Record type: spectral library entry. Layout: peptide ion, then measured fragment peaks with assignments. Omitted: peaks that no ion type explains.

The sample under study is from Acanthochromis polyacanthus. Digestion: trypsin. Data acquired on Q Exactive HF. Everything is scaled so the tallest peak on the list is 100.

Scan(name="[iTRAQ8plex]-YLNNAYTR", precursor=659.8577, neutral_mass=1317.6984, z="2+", ms2=[
    (112.087,14,"immonium R-NH3"),
    (136.076,50,"immonium Y"),
    (158.093,20,"y(1)-NH3+"),
    (175.119,100,"y(1)+"),
    (259.140,18,"y(2)-NH3+"),
    (276.168,17,"y(2)+"),
    (300.130,11,"internal NNA"),
    (422.204,13,"y(3)-NH3+"),
    (439.230,6,"y(3)+"),
    (440.280,26,"a(1)+"),
    (468.273,64,"b(1)+"),
    (510.269,15,"y(4)+"),
    (624.313,12,"y(5)+"),
    (695.404,12,"b(3)+"),
    (721.328,6,"y(6)-NH3+"),
    (738.353,37,"y(6)+"),
    (809.440,15,"b(4)+"),
    (851.440,66,"y(7)+"),
    (880.481,21,"b(5)+")
])
Assignment confidence: 99%

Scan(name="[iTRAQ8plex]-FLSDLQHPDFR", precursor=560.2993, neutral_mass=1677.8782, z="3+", ms2=[
    (101.071,12,"immonium Q"),
    (110.072,95,"immonium H"),
    (112.087,1,"immonium R-NH3"),
    (158.092,2,"y(1)-NH3+"),
    (175.119,15,"y(1)+"),
    (201.123,2,"internal LS"),
    (203.066,1,"internal SD"),
    (213.086,4,"internal PD"),
    (235.117,2,"internal HP"),
    (305.160,5,"y(2)-NH3+"),
    (305.210,6,"whole tag"),
    (322.187,100,"y(2)+"),
    (350.144,1,"internal HPD"),
    (424.282,4,"a(1)+"),
    (437.213,5,"y(3)+"),
    (452.277,26,"b(1)+"),
    (517.240,2,"y(4)-NH3+"),
    (534.266,29,"y(4)+"),
    (565.362,7,"b(2)+"),
    (652.390,2,"b(3)+"),
    (671.326,13,"y(5)+"),
    (767.421,29,"b(4)+"),
    (799.382,2,"y(6)+"),
    (880.516,7,"b(5)+"),
    (1008.554,6,"b(6)+"),
    (1114.524,1,"y(9)+")
])
Assignment confidence: 99%

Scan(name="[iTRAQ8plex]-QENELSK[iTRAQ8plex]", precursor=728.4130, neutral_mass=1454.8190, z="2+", ms2=[
    (305.210,66,"whole tag"),
    (405.276,12,"a(1)+"),
    (433.269,100,"b(1)+"),
    (451.318,60,"y(1)+"),
    (538.350,32,"y(2)+"),
    (562.314,45,"b(2)+"),
    (651.431,17,"y(3)+"),
    (676.350,12,"b(3)+"),
    (805.395,39,"b(4)+"),
    (894.516,17,"y(5)+"),
    (918.477,17,"b(5)+"),
    (1005.500,12,"b(6)+")
])
Assignment confidence: 99%

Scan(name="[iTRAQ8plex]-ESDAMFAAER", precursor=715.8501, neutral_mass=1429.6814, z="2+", ms2=[
    (102.056,3,"immonium E"),
    (104.053,4,"immonium M"),
    (112.087,10,"immonium R-NH3"),
    (158.093,16,"y(1)-NH3+"),
    (175.119,100,"y(1)+"),
    (287.133,5,"y(2)-NH3+"),
    (304.161,6,"y(2)+"),
    (305.210,13,"whole tag"),
    (429.211,3,"y(4)-NH3+"),
    (434.252,42,"b(1)+"),
    (446.235,4,"y(4)+"),
    (521.287,3,"b(2)+"),
    (636.310,23,"b(3)+"),
    (707.347,14,"b(4)+"),
    (795.380,40,"y(7)+"),
    (838.384,17,"b(5)+"),
    (910.404,4,"y(8)+"),
    (985.463,4,"b(6)+"),
    (997.439,35,"y(9)+")
])
Assignment confidence: 99%

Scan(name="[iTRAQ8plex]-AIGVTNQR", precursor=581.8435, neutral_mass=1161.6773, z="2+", ms2=[
    (112.087,14,"immonium R-NH3"),
    (158.093,15,"y(1)-NH3+"),
    (175.119,100,"y(1)+"),
    (286.150,12,"y(2)-NH3+"),
    (305.209,19,"whole tag"),
    (376.247,61,"b(1)+"),
    (400.191,5,"y(3)-NH3+"),
    (489.331,6,"b(2)+"),
    (546.353,13,"b(3)+"),
    (674.357,26,"y(6)+"),
    (787.439,32,"y(7)+")
])
Assignment confidence: 95%